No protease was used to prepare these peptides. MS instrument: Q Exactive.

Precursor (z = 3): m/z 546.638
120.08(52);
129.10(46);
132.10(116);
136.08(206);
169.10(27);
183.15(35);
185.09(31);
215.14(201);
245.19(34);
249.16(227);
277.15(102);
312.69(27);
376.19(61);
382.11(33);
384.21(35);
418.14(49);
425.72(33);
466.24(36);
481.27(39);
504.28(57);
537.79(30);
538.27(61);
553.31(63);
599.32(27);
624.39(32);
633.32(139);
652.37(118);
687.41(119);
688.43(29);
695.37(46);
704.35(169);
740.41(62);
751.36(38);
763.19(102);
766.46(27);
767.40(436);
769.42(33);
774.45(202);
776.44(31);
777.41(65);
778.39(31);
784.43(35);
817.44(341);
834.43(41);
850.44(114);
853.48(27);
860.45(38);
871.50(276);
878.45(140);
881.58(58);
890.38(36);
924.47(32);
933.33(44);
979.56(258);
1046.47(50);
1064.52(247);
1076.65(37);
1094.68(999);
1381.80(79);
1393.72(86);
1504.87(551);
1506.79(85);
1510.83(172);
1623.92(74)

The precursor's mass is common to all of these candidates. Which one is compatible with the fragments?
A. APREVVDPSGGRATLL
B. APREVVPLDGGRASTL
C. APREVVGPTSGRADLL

APREVVDPSGGRATLL, labeled A. b and y ions matched to peaks: 13 for A, 6 for B and 8 for C.

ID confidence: very strong, 99%
Peaks accounted for:
y1: 132.10
b2: 169.10
y2: 245.19
b5++: 277.15
b7++: 384.21
b5: 553.31
b6: 652.37
y7: 687.41
b7: 767.40
y8: 774.45
y9-H2O: 853.48
y9: 871.50
b14: 1393.72
b15: 1506.79